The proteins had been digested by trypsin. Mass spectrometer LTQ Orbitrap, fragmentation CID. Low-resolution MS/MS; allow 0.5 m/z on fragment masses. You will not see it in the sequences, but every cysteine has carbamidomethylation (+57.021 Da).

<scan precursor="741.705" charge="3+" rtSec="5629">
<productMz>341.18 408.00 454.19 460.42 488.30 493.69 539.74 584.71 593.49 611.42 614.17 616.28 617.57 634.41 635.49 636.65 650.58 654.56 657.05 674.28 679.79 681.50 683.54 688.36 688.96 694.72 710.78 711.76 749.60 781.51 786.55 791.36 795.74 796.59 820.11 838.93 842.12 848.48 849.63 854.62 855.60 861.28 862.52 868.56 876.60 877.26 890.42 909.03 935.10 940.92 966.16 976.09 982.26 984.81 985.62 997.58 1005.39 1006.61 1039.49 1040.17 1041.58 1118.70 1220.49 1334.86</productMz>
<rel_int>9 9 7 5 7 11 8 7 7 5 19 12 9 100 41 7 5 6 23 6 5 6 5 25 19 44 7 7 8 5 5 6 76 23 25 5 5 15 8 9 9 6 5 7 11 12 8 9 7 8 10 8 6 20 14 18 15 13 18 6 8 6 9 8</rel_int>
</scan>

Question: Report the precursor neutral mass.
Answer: 2222.093 Da, which is the difference m/z − 1.00728 multiplied by 3.

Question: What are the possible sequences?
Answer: AALSELHCDKLHVDPENFK (prob. 99%)

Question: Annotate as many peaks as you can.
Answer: 634.41 y5, 749.60 y6, 848.48 y7, 614.17 y10++, 820.11 y13++, 876.60 y14++, 984.81 y16++, 657.05 y16+++, 694.72 y17+++, 997.58 b9, 688.36 b12++, 795.74 b14++, 1039.49 b18++, 616.28 y5-H2O, 786.55 b14-H2O++, 635.49 y5 13C, 849.63 y7 13C